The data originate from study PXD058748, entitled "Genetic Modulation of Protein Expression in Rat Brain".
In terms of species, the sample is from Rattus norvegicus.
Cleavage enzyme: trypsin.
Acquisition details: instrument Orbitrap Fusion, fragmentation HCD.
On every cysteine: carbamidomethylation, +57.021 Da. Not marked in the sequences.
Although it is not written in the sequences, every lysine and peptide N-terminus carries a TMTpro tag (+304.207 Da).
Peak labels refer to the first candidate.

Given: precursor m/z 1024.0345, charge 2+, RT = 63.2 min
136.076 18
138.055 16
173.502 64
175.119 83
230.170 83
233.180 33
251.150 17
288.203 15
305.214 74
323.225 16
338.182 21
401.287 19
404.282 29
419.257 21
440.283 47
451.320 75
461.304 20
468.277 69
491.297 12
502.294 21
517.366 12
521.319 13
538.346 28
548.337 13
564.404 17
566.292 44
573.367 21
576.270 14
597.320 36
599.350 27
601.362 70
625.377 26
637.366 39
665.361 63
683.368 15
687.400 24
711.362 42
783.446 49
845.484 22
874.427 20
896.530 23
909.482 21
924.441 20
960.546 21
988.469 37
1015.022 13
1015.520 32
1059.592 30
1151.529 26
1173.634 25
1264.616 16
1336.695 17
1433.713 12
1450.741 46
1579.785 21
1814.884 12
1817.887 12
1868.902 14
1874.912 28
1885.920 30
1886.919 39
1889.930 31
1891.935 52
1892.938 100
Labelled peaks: 175.119 is y1+, 288.203 is y2+, 401.287 is y3+, 538.346 is y4+, 625.377 is y5+, 783.446 is y7+, 896.530 is y8+, 1059.592 is y9+, 1173.634 is y10+, 1336.695 is y11+, 1450.741 is y12+, 1579.785 is y13+, 468.277 is b1+, 597.320 is b2+, 711.362 is b3+, 874.427 is b4+, 988.469 is b5+, 1151.529 is b6+, 1264.616 is b7+, 521.319 is y4-NH3+, 1433.713 is y12-NH3+, 440.283 is a1+, 683.368 is a3+, 1015.022 is p-H2O++, 1015.520 is p-NH3++, 338.182 is internal SHL, 136.076 is Y immonium, 305.214 is intact tag
Peptide call: YENYNYLGTSHLLR, probability 0.99
Modified residues: only the fixed ones
Calculated monoisotopic mass: 2046.0495 Da
Cleavages seen: 12 of 13
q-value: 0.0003
Species: Rattus norvegicus